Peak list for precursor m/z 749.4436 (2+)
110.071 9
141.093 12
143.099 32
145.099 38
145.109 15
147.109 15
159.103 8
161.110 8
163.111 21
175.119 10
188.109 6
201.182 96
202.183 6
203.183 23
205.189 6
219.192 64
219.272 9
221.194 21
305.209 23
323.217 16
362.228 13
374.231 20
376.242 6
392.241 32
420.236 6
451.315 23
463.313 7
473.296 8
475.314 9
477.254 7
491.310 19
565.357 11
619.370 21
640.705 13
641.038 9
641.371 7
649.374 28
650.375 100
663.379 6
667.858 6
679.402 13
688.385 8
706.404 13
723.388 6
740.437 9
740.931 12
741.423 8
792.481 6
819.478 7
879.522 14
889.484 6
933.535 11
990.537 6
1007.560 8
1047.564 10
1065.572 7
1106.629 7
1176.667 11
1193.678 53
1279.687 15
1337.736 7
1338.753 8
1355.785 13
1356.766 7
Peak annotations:
451.315,y1
565.357,y2
679.402,y3
792.481,y4
879.522,y5
1007.560,y6
1106.629,y7
392.241,b1
491.310,b2
619.370,b3
706.404,b4
819.478,b5
933.535,b6
1047.564,b7
990.537,y6-NH3
473.296,b2-H2O
688.385,b4-H2O
463.313,a2
740.437,parent-H2O++
740.931,parent-NH3++
305.209,tag ion
Call: [+304.2054]-SVQSLNNK[+304.2054] - very strong, 99%
Formula: C50[13C]14H112N18[15N]2O20; Calculated mass: 1496.8772 Da; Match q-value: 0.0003

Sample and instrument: Species sampled: Penaeus vannamei. Experimental condition: material: hepatopancreas; treatment: white spot syndrome virus infection; time: 12 h post infection. The proteins underwent trypsin digestion. These spectra were measured on Q Exactive HF.